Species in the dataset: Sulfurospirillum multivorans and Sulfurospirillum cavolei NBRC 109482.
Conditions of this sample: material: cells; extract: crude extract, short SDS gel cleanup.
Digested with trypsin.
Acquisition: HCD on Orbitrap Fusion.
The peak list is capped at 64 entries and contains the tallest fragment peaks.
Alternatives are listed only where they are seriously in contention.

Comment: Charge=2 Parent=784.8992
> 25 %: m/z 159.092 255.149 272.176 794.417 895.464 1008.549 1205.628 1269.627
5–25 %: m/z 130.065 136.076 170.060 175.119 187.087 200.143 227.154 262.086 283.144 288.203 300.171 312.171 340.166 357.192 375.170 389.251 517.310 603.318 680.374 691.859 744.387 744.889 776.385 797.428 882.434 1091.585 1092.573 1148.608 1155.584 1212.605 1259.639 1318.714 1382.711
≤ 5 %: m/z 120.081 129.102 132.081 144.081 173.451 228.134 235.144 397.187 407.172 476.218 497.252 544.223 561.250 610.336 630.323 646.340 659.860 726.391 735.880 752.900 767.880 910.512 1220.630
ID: WLGGM[Oxidation]LTNYQTIR (99%)
Mods: oxidation on M5
Elemental formula: C70H109N19O20S
Mass error: +1.4 ppm
Matched intensity: 73%
Backbone bonds with an ion: 12 of 12
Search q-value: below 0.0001
Protein match: Small ribosomal subunit protein uS2 (rpsB, A0AA86AL40)
Observed mass: 1567.784 Da
Peak identities:
136.076,Y immonium
159.092,W immonium
175.119,y(1)+
228.134,int(LGG)
262.086,int(GGM[Oxidation])
272.176,a(2)+
288.203,y(2)+
300.171,b(2)+
357.192,b(3)+
375.170,int(LGGM[Oxidation])
389.251,y(3)+
476.218,int(M[Oxidation]LTN)
497.252,b(5)-CH4SO+
517.310,y(4)+
561.250,b(5)+
610.336,b(6)-CH4SO+
659.860,y(12)-CH4SO++
680.374,y(5)+
691.859,y(12)++
752.900,p-CH4SO++
776.385,p-NH3++
794.417,y(6)+
895.464,y(7)+
1008.549,y(8)+
1091.585,y(9)-CH4SO+
1148.608,y(10)-CH4SO+
1155.584,y(9)+
1205.628,y(11)-CH4SO+
1212.605,y(10)+
1269.627,y(11)+
1318.714,y(12)-CH4SO+
1382.711,y(12)+